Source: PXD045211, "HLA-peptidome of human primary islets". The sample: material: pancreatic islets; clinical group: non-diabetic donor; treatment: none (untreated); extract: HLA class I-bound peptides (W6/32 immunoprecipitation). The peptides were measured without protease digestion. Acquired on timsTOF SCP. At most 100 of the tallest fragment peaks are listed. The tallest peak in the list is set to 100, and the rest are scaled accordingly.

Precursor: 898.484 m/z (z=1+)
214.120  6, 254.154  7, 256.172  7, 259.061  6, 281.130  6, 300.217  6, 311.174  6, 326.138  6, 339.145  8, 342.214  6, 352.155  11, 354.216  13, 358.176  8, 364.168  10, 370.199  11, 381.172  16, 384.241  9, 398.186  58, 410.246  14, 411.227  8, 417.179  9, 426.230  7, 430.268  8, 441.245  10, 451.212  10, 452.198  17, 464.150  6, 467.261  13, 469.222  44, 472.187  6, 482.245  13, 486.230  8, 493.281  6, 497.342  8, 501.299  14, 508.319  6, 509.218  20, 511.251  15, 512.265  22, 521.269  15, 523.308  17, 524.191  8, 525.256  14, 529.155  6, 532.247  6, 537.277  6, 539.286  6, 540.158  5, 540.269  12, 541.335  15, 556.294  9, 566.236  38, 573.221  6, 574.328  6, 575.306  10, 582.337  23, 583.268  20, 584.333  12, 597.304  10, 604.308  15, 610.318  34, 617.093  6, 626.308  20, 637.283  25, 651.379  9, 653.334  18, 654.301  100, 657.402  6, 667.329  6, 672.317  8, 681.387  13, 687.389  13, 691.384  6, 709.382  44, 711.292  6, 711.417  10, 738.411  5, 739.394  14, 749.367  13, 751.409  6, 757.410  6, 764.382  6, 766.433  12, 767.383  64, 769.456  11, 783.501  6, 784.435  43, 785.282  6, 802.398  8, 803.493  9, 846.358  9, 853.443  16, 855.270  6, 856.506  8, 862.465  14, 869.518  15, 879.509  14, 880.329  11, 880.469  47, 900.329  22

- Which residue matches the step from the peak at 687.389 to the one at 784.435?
  Gap: 97.046 | Match: proline (P) | Residue mass: 97.053

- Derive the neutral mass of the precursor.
  That works out to 897.477 Da: (m/z − 1.00728) × 1.

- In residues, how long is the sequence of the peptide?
  It has 9 residues.

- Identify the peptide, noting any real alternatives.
  NPWAGGALI (confident, 99%)

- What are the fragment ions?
  430.27 y5; 501.30 y6; 687.39 y7; 784.44 y8; 398.19 b3; 469.22 b4; 583.27 b6; 654.30 b7; 767.38 b8; 451.21 b4-H2O; 452.20 b4-NH3; 509.22 b5-NH3; 566.24 b6-NH3; 637.28 b7-NH3; 749.37 b8-H2O; 370.20 a3; 626.31 a7; 739.39 a8; 880.47 p-H2O

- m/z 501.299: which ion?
  It is y6 at m/z 501.299: the last 6 residues (AGGALI), charge 1+.

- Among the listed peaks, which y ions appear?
  y5, y6, y7 and y8.

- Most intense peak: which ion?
  The ion observed at m/z 654.301 is b7. It represents the first 7 residues (NPWAGGA), charge 1+.